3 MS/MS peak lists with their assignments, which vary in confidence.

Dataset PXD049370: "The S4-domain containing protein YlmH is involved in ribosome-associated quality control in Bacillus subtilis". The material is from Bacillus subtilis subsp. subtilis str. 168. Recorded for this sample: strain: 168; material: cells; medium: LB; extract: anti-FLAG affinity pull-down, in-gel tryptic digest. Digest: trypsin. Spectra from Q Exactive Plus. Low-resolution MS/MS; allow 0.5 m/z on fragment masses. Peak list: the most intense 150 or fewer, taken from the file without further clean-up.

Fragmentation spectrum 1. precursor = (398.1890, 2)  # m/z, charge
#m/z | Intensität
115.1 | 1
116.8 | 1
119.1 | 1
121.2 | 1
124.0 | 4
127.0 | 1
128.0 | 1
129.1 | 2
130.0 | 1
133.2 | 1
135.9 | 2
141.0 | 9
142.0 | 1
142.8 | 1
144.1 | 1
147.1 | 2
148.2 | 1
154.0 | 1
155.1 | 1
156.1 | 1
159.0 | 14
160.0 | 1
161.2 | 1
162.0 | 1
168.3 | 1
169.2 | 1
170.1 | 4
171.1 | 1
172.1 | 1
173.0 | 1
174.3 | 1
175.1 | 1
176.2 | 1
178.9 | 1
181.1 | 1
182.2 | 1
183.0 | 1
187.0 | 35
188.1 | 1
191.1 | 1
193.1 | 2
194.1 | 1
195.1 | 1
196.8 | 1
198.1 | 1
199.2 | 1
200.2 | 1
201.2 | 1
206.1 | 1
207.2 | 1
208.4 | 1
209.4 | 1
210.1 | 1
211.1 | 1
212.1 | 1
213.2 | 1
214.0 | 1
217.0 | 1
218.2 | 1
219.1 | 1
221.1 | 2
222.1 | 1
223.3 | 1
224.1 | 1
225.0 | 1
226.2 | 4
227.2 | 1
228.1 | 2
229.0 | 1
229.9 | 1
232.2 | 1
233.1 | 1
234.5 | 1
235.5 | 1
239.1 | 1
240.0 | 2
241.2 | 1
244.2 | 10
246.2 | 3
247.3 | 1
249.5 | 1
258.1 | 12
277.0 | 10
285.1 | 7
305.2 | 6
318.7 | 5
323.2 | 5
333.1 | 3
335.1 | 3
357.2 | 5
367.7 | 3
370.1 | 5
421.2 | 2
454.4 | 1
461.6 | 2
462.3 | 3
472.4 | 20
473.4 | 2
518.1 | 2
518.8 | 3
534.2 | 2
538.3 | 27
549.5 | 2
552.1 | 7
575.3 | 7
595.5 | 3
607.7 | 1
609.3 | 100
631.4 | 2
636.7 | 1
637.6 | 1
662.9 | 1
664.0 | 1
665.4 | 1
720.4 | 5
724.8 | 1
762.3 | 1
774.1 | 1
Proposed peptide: GEAYMPK - 0.95
Formula: C35H54N8O11S
Bonds covered: 4 of 6
Protein: DNA ligase (ligA, O31498)
Species: Bacillus subtilis
Peak annotations:
ion	m/z
y_1-H2O	129.1
y_1	147.1
a_2	159.0
b_2	187.0
y_2-H2O	226.2
b_3-H2O	240.0
y_2	244.2
b_3	258.1
y_5++	305.2
y_3-H2O	357.2
y_4	538.3
b_5	552.1
y_5	609.3

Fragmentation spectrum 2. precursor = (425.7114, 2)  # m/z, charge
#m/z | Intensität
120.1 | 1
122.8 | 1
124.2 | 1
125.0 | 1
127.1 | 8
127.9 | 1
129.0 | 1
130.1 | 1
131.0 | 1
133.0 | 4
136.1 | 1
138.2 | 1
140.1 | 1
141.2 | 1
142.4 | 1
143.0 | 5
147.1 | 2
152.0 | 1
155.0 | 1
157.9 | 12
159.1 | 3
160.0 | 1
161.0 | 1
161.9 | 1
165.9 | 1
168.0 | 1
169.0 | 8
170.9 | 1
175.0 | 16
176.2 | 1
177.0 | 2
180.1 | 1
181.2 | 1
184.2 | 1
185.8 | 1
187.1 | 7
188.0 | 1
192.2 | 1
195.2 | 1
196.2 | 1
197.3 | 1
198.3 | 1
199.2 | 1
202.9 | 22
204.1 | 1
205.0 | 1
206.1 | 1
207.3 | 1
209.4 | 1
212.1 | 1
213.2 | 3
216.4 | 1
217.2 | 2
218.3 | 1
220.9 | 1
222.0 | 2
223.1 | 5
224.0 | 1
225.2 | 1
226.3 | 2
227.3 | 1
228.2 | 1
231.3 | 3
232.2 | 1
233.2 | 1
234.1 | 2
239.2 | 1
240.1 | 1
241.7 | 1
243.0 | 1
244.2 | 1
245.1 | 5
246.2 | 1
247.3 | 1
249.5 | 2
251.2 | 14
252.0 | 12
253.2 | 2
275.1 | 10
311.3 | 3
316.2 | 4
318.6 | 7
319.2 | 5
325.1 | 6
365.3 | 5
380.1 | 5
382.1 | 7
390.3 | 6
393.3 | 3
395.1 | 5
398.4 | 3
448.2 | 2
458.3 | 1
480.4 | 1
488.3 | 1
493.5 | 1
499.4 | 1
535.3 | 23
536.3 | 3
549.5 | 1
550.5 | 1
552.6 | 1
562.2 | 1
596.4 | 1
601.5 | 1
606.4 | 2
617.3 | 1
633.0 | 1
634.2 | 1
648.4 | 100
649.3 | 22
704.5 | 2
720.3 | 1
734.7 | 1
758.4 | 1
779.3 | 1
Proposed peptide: AMIDMAAK - 0.55
Peak annotations:
ion	m/z
y_1	147.1
a_2	175.0
b_2	202.9
b_3	316.2
y_7++	390.3
y_5	535.3
y_5 13C	536.3
y_6	648.4
y_6 13C	649.3

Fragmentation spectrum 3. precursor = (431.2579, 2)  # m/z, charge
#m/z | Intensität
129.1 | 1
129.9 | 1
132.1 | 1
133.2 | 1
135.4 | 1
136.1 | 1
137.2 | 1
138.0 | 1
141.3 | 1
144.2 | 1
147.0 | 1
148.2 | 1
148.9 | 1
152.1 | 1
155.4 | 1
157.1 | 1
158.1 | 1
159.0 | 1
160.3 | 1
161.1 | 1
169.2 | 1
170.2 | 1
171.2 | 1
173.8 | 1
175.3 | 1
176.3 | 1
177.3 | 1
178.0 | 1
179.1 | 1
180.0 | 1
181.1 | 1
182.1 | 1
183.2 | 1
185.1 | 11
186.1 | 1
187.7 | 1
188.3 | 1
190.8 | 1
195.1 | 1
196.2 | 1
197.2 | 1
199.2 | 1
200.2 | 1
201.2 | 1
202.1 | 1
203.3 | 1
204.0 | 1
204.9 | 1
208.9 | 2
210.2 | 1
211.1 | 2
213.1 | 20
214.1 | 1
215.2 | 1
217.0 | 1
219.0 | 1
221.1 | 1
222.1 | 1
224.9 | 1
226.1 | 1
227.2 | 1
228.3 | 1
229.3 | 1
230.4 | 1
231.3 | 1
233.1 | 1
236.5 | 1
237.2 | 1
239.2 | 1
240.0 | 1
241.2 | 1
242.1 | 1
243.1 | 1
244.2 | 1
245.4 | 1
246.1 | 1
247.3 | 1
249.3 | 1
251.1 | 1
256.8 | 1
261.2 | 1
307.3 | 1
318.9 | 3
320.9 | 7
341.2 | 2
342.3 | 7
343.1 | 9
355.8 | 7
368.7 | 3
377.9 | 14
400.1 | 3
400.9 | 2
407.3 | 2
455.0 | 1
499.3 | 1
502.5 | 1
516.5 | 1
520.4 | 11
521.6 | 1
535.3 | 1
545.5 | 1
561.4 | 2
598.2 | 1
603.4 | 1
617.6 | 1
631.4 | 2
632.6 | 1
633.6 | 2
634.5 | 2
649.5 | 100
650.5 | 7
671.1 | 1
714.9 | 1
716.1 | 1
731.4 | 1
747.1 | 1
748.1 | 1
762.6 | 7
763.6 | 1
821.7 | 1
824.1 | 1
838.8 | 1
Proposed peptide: none found